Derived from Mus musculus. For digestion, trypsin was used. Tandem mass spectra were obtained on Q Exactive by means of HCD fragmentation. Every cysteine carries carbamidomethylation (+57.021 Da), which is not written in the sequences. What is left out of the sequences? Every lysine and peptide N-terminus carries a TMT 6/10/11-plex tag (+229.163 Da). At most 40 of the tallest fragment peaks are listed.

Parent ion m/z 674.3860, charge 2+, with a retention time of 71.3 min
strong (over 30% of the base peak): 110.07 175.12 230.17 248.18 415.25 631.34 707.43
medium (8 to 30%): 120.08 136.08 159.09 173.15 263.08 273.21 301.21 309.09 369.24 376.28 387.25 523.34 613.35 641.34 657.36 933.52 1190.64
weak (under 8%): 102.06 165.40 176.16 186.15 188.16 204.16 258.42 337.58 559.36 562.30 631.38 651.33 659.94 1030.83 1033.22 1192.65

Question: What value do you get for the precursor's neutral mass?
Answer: With 1.00728 as the proton mass, (m/z − 1.00728) × 2 = 1346.757 Da.

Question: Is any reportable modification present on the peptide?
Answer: None.

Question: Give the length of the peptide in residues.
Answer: It contains 8 residues.

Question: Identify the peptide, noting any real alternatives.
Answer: ANPEPSFK, probability 99%

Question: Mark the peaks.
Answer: 376.28 is y1 +K | 523.34 is y2 +F | 707.43 is y4 +PS | 933.52 is y6 +PE | 301.21 is b1 +A | 415.25 is b2 +N | 641.34 is b4 +PE | 273.21 is a1 | 387.25 is a2 | 613.35 is a4 | 102.06 is imm(E) | 120.08 is imm(F) | 230.17 is cleaved tag

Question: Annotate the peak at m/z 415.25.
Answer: The peak at m/z 415.25 belongs to b2, i.e. the first 2 residues (AN), charge 1+.

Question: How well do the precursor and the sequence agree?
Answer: Calc. m/z 674.3873, error -1.9 ppm.

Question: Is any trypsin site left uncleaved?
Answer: None were missed.

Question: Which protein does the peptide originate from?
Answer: BCL-6 corepressor (Bcor, Q8CGN4), residues 621 to 628.